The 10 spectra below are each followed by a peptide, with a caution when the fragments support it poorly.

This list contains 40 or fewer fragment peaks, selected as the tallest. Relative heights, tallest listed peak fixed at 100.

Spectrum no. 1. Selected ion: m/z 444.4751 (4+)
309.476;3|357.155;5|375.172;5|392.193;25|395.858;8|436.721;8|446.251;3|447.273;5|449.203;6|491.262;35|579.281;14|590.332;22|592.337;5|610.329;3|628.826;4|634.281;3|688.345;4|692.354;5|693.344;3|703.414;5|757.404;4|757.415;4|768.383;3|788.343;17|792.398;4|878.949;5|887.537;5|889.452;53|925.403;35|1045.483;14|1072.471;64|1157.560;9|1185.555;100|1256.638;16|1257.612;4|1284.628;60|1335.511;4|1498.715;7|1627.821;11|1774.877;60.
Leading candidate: FREW[+31.9898]HHFLVVNMK (probable)
Annotation: 375.172 (y3-NH3), 392.193 (y3), 395.858 (b8+++), 491.262 (y4), 590.332 (y5), 692.354 (b10++), 703.414 (y6), 788.343 (b5), 925.403 (b6), 1072.471 (b7), 1157.560 (a8), 1185.555 (b8), 1284.628 (b9), 1627.821 (y12), 1774.877 (prec)

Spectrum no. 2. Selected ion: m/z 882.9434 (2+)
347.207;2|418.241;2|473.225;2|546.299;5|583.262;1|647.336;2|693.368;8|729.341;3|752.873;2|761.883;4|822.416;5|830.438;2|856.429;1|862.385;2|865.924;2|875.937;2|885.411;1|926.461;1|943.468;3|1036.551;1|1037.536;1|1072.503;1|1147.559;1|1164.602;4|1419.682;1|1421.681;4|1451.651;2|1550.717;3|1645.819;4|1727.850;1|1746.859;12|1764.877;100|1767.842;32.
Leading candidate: ELTEQQK[+86.0368]EFQATAR (probable)
Annotation: 347.207 (y3), 418.241 (y4), 473.225 (b4), 546.299 (y5), 583.262 (b5-H2O), 693.368 (y6), 729.341 (b6), 752.873 (y12-H2O++), 761.883 (y12++), 822.416 (y7), 926.461 (b7-NH3), 943.468 (b7), 1036.551 (y8), 1072.503 (b8), 1147.559 (y9-NH3), 1164.602 (y9), 1421.681 (y11), 1764.877 (prec)

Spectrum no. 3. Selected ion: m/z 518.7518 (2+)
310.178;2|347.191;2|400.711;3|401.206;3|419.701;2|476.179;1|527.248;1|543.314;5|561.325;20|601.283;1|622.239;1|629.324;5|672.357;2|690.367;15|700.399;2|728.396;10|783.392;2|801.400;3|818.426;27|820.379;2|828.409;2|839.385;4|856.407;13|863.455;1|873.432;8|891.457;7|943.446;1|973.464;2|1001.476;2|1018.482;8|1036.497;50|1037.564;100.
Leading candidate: QAM[+15.9949]EEAK[+86.0368]K (unlikely); QAM[+15.9949]EEAKK[+86.0368] (unlikely)
The site of the modification is ambiguous.
Annotation for the first candidate: 476.179 (b4), 543.314 (y4-H2O), 561.325 (y4), 672.357 (y5-H2O), 690.367 (y5), 820.379 (y6-NH3), 1036.497 (prec)

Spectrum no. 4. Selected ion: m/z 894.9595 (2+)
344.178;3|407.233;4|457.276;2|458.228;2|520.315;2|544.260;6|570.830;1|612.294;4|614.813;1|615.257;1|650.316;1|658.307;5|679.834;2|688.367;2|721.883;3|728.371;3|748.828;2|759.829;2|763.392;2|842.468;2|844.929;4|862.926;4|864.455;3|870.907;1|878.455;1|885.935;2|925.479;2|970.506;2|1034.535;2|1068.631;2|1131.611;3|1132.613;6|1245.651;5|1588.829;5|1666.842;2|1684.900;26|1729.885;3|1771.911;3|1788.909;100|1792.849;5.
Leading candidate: AEK[+86.0368]ENPGLTQDIIM[+15.9949]K (probable)
Annotation: 407.233 (y3), 520.315 (y4), 544.260 (b4), 614.813 (y11-NH3++), 658.307 (b5), 763.392 (y6), 864.455 (y7), 885.935 (prec-H2O++), 925.479 (b8), 1131.611 (y10), 1245.651 (y11), 1588.829 (y13), 1788.909 (prec)

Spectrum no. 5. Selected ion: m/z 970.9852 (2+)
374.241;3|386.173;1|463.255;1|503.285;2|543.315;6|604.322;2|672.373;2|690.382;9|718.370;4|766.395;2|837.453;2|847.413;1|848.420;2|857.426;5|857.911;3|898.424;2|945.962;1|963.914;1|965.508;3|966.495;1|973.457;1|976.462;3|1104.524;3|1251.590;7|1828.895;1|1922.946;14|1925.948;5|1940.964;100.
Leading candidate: INTK[+86.0368]FFQEENTENLK (probable)
Annotation: 374.241 (y3), 463.255 (int(TK[+86.0368]F)), 503.285 (y4), 543.315 (b4), 604.322 (y5), 672.373 (b5-H2O), 690.382 (b5), 718.370 (y6), 837.453 (b6), 847.413 (y7), 848.420 (y13-H2O++), 857.426 (y13++), 965.508 (b7), 976.462 (y8), 1104.524 (y9), 1251.590 (y10), 1940.964 (prec)

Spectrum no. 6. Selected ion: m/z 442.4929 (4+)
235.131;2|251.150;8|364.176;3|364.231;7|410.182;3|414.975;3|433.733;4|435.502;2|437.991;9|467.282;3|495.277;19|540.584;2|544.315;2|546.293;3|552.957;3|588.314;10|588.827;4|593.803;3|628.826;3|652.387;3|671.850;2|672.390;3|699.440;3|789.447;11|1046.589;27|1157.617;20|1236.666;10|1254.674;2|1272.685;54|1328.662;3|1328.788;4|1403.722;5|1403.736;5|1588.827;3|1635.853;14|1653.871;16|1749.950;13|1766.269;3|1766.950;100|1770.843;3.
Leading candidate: LHLMPEGK[+72.0211]HNLHLR (probable)
Annotation: 251.150 (b2), 364.231 (b3), 437.991 (prec-H2O++++), 467.282 (a4), 495.277 (b4), 588.314 (y9++), 652.387 (y5), 671.850 (b11++), 789.447 (y6), 1046.589 (y8), 1157.617 (y9-H2O), 1254.674 (y10-H2O), 1272.685 (y10), 1403.722 (y11), 1635.853 (y13-H2O), 1653.871 (y13), 1766.950 (prec)

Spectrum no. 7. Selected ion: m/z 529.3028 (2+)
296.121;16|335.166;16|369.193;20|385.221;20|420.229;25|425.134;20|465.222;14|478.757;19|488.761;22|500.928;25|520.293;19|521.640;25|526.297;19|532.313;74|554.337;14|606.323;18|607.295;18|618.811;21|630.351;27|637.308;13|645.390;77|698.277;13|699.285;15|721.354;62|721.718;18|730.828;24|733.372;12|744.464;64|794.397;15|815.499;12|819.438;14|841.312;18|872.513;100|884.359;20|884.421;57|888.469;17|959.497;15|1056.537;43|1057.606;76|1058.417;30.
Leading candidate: NAGAVIGK[+86.0368]GGK (possible); NAGAVIGKGGK[+86.0368] (possible)
The site of the modification is ambiguous.
Annotation for the first candidate: 520.293 (prec-H2O++), 526.297 (b6), 532.313 (y5), 645.390 (y6), 744.464 (y7), 815.499 (y8), 872.513 (y9), 1057.606 (prec)

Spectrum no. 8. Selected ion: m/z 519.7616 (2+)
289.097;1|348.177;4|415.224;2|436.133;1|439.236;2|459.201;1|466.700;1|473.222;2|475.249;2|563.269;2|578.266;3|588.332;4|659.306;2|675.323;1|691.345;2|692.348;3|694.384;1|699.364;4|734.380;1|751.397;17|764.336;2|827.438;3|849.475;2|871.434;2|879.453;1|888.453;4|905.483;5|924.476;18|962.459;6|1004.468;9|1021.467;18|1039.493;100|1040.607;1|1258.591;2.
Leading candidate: NPQTHLK[+86.0368]D (probable)
Annotation: 348.177 (y2), 578.266 (b5), 691.345 (b6), 699.364 (y5), 888.453 (b7-NH3), 905.483 (b7), 924.476 (y7)

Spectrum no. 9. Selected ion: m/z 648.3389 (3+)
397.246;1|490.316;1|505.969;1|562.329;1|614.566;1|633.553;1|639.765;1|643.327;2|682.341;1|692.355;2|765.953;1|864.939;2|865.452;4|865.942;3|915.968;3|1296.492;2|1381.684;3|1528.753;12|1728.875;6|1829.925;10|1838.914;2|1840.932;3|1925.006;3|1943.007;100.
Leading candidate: ITK[+72.0211]FENAFLSHVISQH (possible)
Annotation: 397.246 (b3-H2O), 562.329 (b4), 682.341 (y12-H2O++), 864.939 (y14++), 1381.684 (y12), 1528.753 (y13), 1728.875 (y14), 1829.925 (y15), 1943.007 (prec)

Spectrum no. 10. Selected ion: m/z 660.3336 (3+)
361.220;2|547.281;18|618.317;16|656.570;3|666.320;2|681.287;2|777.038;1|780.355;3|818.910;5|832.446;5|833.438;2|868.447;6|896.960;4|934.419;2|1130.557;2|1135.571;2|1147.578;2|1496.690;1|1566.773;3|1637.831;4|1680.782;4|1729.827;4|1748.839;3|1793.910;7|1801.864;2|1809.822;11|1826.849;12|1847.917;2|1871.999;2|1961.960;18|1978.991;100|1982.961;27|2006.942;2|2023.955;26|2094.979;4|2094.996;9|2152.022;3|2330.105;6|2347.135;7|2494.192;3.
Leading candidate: WGVADK[+86.0368]TFRPPYYHR (unlikely)
Annotation: 818.910 (y12++), 868.447 (y13++), 896.960 (y14++), 1130.557 (b9-NH3), 1135.571 (y8), 1147.578 (b9), 1978.991 (prec)

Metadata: Organism of origin: Mus musculus. For digestion, trypsin was used. Measured on timsTOF Pro. Peaks come from MaxQuant's processed lists, in which most multiply charged fragments are given as 1+.